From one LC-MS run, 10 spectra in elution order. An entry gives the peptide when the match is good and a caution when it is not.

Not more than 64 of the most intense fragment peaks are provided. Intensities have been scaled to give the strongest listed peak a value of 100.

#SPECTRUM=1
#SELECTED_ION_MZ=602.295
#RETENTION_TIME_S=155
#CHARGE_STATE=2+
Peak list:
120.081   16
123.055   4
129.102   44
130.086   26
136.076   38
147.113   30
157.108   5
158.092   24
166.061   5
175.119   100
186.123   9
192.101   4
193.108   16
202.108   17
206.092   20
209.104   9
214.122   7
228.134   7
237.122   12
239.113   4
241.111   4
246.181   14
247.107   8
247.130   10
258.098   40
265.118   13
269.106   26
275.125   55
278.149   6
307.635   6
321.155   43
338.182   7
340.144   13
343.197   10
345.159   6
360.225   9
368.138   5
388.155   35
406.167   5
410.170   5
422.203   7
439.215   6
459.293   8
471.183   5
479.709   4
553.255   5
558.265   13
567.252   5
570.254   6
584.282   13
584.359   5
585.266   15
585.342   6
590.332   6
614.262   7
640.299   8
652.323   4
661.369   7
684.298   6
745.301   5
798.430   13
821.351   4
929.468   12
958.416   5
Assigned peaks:
ion	m/z
y(1) +K	147.11
y(2) +V	246.18
y(3) +N	360.23
y(4) +V	459.29
y(5) +M	590.33
y(6) +A	661.37
y(7) +H	798.43
y(8) +M	929.47
b(2) +HH	275.13
b(3) +M	406.17
b(5) +HA	614.26
b(5)²⁺	307.64
b(6) +M	745.30
b(8) +VN	958.42
b(8)²⁺	479.71
y(1)-H2O	129.10
y(1)-NH3	130.09
y(3)-NH3	343.20
b(3)-H2O	388.16
a(2)	247.13
internal MHA	340.14
internal MVN	345.16
internal HAMV	439.22
internal MHAM	471.18
Sequence: HHMHAMVNVK, high
Formula: C51H82N18O12S2

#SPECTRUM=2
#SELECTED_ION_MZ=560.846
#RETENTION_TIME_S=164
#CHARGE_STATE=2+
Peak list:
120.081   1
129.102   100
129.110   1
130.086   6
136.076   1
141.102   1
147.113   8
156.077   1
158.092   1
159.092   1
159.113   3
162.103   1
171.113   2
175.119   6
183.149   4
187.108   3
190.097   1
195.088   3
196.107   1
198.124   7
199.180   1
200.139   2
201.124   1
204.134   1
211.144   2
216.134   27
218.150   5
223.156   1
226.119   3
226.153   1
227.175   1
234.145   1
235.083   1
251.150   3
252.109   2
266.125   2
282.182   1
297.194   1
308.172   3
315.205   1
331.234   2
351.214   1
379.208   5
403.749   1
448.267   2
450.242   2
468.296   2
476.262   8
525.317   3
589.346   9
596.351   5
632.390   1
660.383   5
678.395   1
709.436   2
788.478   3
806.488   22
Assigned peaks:
ion	m/z
y(1) +K	147.11
y(2) +A	218.15
y(3) +L	331.23
y(4) +H	468.30
y(5) +G	525.32
y(6) +A	596.35
y(7) +L	709.44
y(8) +P	806.49
y(8)²⁺	403.75
b(2) +VS	187.11
b(3) +K	315.21
y(1)-H2O	129.10
y(1)-NH3	130.09
y(2)-H2O	200.14
y(2)-NH3	201.12
b(3)-H2O	297.19
a(2)	159.11
internal AGH	266.13
internal PLA	282.18
internal GHL	308.17
internal LAGH	379.21
internal PLAGH	476.26
internal PLAGHL	589.35
Sequence: VSKPLAGHLAK, very high
Formula: C51H89N15O13

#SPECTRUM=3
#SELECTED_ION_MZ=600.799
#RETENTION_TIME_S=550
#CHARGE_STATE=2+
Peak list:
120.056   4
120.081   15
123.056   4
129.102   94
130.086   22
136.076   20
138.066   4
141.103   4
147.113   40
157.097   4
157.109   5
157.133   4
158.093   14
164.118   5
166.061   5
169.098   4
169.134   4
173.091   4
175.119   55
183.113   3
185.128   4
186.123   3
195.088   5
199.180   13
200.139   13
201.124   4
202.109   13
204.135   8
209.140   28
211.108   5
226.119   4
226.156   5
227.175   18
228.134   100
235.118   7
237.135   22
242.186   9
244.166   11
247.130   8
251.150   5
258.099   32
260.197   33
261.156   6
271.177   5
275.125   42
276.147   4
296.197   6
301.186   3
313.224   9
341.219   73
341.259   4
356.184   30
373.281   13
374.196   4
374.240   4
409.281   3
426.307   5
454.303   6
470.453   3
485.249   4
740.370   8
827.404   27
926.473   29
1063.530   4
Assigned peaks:
ion	m/z
y(1) +R	175.12
y(3) +FY	485.25
y(6) +PTG	740.37
y(7) +S	827.40
y(8) +V	926.47
y(9) +H	1063.53
b(2) +HH	275.13
b(3) +V	374.20
y(1)-H2O	157.11
y(1)-NH3	158.09
b(3)-H2O	356.18
a(2)	247.13
F immonium	120.08
Y immonium	136.08
Sequence: HHVSPTGFYR, high
Formula: C55H77N17O14

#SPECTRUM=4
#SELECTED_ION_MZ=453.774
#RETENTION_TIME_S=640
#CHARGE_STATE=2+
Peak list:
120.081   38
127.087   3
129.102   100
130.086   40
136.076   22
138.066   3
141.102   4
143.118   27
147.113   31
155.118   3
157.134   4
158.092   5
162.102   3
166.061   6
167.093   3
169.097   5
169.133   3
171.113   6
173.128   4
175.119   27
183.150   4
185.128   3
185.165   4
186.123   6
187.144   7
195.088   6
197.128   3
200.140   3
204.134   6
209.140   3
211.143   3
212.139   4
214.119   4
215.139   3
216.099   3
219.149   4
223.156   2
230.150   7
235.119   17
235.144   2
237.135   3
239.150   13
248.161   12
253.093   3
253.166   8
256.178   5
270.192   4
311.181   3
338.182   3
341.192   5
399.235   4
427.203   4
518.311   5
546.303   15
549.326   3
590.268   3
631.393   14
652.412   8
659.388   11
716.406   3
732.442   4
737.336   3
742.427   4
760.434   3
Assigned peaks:
ion	m/z
y(1) +K	147.11
y(2) +T	248.16
b(2) +KA	200.14
b(5) +GAA	399.24
b(6) +F	546.30
b(7) +L	659.39
b(8) +T	760.43
y(1)-H2O	129.10
y(1)-NH3	130.09
y(2)-H2O	230.15
b(3)-H2O	239.15
b(8)-H2O	742.43
a(6)	518.31
a(7)	631.39
a(8)	732.44
F immonium	120.08
Sequence: KAGAAFLTK, moderate

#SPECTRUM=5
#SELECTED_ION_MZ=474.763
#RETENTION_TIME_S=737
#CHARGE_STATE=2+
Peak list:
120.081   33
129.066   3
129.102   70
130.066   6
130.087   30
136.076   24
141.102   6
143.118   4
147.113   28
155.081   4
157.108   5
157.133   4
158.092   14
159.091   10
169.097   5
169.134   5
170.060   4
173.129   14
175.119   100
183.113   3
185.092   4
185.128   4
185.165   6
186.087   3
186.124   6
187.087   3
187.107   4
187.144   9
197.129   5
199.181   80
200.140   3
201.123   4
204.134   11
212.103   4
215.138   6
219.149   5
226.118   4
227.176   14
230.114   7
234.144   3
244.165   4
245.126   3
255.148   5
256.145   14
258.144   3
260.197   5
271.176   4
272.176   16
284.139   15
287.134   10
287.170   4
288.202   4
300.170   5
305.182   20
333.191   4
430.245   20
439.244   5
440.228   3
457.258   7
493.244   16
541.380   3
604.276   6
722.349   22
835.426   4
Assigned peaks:
ion	m/z
y(1) +K	147.11
y(2) +G	204.13
y(3) +T	305.18
y(5) +GM	493.24
y(7) +TQ	722.35
y(8) +I	835.43
b(2) +II	227.18
y(1)-H2O	129.10
y(1)-NH3	130.09
y(2)-H2O	186.12
y(2)-NH3	187.11
y(3)-H2O	287.17
y(6)-NH3	604.28
a(2)	199.18
internal TQG	287.13
Sequence: IITQGMTGK, high
Formula: C40H73N11O13S

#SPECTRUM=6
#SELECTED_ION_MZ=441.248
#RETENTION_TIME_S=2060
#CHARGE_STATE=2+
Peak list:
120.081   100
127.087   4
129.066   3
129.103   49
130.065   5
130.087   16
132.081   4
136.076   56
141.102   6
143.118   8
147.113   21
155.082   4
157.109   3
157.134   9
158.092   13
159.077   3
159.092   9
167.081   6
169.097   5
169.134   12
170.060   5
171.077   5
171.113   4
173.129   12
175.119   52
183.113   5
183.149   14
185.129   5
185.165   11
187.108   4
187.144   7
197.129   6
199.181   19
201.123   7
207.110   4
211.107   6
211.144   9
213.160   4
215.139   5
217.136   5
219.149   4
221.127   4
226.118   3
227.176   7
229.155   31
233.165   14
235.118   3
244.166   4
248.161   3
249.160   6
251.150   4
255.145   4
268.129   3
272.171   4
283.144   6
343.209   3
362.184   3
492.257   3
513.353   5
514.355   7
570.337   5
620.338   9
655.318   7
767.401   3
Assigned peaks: none
Sequence: no reliable match

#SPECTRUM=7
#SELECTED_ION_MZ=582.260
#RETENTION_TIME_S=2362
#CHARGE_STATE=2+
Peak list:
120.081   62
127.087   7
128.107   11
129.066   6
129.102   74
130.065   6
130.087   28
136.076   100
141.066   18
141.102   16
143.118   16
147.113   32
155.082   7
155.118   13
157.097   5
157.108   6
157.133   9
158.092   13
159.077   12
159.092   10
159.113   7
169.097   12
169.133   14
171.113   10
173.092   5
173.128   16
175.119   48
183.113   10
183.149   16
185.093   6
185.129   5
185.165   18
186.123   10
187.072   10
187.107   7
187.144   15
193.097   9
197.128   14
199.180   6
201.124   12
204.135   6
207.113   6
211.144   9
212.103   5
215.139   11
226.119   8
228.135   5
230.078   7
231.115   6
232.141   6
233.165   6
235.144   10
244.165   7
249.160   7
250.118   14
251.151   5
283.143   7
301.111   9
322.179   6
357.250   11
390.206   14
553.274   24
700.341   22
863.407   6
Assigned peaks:
ion	m/z
y(1) +R	175.12
y(2) +G	232.14
y(4) +GT	390.21
y(5) +Y	553.27
y(6) +F	700.34
y(7) +Y	863.41
b(2) +AD	187.07
b(3) +N	301.11
y(1)-H2O	157.11
y(1)-NH3	158.09
a(2)	159.08
F immonium	120.08
Y immonium	136.08
Sequence: ADNYFYGTGR, high
Formula: C52H70N14O17

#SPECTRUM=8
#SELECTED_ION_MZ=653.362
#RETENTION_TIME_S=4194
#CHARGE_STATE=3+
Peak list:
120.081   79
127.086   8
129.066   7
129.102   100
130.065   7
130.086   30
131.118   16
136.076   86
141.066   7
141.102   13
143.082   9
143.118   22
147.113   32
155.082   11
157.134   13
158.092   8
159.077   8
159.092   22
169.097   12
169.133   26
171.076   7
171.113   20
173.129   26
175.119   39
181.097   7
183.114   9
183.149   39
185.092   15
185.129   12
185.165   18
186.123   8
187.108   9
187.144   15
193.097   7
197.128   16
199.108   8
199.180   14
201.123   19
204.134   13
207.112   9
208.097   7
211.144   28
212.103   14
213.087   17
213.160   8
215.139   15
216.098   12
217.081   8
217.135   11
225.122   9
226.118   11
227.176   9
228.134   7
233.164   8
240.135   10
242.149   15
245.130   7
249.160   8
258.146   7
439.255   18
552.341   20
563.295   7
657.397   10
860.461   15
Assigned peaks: none
Sequence: none found

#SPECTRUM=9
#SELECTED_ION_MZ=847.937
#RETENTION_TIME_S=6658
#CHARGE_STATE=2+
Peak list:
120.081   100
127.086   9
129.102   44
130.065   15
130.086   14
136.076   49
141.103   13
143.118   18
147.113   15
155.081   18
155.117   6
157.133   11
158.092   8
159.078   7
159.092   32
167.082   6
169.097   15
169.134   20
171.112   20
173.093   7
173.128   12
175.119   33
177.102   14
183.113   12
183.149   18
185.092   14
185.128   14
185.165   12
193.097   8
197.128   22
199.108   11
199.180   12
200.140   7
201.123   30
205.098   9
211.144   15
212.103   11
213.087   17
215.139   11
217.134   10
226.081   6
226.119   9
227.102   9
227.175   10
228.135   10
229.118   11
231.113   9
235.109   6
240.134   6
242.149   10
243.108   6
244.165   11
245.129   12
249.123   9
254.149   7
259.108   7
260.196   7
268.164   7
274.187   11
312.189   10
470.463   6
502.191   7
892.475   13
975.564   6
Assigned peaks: none
Sequence: unassigned

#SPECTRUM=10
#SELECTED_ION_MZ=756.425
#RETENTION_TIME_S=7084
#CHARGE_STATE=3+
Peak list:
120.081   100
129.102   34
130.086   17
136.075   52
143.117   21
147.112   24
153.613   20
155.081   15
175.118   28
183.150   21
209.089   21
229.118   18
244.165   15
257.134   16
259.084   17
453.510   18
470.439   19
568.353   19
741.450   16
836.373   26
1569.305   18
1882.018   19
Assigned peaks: none
Sequence: none found

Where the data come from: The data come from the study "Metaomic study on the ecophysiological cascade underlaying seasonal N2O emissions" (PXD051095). Long-term metaproteomics, resolved with metagenomes, was combined with ex situ kinetic tests to study the ecophysiology of a nitrous oxide (N2O)-emitting wastewater treatment plant community across seasons. The aim was to find the environmental and operational triggers of nitrification imbalance that lead to N2O emissions. Runs are activated sludge biomass samples collected over time. Sample details: organism: wastewater treatment plant microbial community; extract: total protein, tryptic peptides. Digest: trypsin. Fragmentation was carried out by HCD, with Q Exactive Plus as the instrument.